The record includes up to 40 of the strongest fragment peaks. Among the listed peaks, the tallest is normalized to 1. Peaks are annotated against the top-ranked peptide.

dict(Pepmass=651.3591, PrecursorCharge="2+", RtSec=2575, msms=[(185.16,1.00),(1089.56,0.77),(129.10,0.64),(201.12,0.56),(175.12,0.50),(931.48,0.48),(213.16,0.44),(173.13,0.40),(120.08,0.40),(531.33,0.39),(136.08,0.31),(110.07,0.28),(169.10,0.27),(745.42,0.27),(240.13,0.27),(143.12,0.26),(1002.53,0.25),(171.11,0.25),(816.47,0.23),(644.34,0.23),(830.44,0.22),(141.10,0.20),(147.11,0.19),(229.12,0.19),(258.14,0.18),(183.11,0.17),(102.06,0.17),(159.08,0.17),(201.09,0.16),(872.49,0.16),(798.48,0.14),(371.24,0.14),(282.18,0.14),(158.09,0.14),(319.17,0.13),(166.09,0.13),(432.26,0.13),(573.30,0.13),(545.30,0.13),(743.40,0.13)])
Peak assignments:
175.12	y1+
545.30	y4+
745.42	y6+
816.47	y7+
931.48	y8+
1002.53	y9+
1089.56	y10+
213.16	b2+
158.09	y1-NH3+
282.18	b3-H2O+
185.16	a2+
102.06	E immonium
Possible identities:
1) VLSADATVEQIR	99%
Error: +3.8 ppm
Backbone bonds with an ion: 7 of 11
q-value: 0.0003
Protein match: Uncharacterized protein (MXAN_5484, Q1D146)
Observed mass: 1300.704 Da

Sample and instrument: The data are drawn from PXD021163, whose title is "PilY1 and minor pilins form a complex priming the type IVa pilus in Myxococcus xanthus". Sample source (organism): Myxococcus xanthus DK 1622. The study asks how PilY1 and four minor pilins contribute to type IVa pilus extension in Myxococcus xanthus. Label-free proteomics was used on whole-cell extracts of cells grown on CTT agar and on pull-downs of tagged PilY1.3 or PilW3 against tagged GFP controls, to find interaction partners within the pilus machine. Sample details: strain: DK1622 derivative. Protease for the digest: trypsin. Measured on Q Exactive.